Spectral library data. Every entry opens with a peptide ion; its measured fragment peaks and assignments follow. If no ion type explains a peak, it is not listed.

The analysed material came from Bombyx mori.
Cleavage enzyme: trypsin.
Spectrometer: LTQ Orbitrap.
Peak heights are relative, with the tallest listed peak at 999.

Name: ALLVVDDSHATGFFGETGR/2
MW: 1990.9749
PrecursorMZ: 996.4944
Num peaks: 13
666.318 376 y6
798.346 246 y15^2
870.404 755 y8
950.489 469 b9
971.454 999 y9
1021.534 279 b10
1042.492 942 y10
1179.542 436 y11
1266.570 676 y12
1326.661 289 b13
1381.611 340 y13
1496.634 645 y14
1595.714 261 y15
Probability: 99%